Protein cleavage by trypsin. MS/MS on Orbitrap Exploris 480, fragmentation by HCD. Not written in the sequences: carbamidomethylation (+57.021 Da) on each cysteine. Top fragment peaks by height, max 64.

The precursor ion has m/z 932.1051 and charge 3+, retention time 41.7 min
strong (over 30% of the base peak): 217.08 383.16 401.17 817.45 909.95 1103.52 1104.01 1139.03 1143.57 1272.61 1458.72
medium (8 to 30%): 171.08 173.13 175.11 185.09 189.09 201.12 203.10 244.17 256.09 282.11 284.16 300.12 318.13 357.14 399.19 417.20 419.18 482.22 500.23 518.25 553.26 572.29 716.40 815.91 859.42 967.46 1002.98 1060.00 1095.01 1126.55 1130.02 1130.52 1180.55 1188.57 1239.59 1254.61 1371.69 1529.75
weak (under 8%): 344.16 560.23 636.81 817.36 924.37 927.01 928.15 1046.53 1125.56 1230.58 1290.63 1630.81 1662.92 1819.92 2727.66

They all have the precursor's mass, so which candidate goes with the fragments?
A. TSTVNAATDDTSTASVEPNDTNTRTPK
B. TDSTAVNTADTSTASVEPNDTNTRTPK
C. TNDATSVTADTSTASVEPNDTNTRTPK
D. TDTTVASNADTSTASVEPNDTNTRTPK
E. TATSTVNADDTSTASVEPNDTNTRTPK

Answer: D, TDTTVASNADTSTASVEPNDTNTRTPK. Compare the matched b and y ions: 17 for A, 18 for B, 17 for C, 25 for D and 16 for E.

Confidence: 0.99
Fragment ions:
1143.57 y_10
1139.03 y_22++
401.17 b_4-H2O
1104.01 y_21++ isotope
217.08 b_2
1272.61 y_11
817.45 y_7
909.95 y_17++
1458.72 y_13
1103.52 y_21++
572.29 y_10++
1130.52 y_22-NH3++
1529.75 y_14
500.23 b_5-H2O
1188.57 y_23++
1002.98 y_19++
300.12 b_3-H2O
1371.69 y_12
967.46 y_18++
318.13 b_3
1060.00 y_20++
419.18 b_4
185.09 int(TT-H2O)
244.17 y_2
203.10 int(TT)
173.13 int(TV-CO)
1095.01 y_21-NH3++
1126.55 y_10-NH3
518.25 b_5
716.40 y_6
189.09 a_2
859.42 y_16++
201.12 int(TV)
1254.61 y_11-H2O
175.11 int(TT-CO)
1130.02 y_22-H2O++
815.91 y_15++
417.20 int(DTTV)
636.81 y_11++
1630.81 y_15
1125.56 y_10-H2O
1046.53 y_9
1230.58 y_24-NH3++
344.16 int(ASNA)